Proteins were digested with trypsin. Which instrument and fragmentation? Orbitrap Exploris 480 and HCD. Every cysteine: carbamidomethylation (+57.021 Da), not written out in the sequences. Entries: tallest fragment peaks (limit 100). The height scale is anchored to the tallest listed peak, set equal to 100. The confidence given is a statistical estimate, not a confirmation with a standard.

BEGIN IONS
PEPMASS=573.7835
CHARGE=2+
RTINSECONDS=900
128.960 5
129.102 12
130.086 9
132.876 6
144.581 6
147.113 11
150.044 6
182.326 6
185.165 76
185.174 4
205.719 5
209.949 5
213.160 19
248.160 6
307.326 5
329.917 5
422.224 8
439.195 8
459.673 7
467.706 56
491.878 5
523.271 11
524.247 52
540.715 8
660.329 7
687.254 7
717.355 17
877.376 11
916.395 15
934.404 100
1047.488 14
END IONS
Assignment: VLGCGHTSSTK
Reliability: 99%
Elemental formula: C46H79N15O17S; Calculated monoisotopic mass: 1145.5499 Da; Precursor error: +2.2 ppm; Intensity explained: 84%; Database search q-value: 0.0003; Observed mass: 1145.552 Da; Residues the ladder does not order: none
Peak labels: 129.10 (y1-H2O); 130.09 (y1-NH3); 147.11 (y1); 185.17 (a2); 213.16 (b2); 248.16 (y2); 422.22 (y4); 439.20 (y8++); 467.71 (y9++); 523.27 (y5); 524.25 (y10++); 660.33 (y6); 717.36 (y7); 877.38 (y8); 916.40 (y9-H2O); 934.40 (y9); 1047.49 (y10)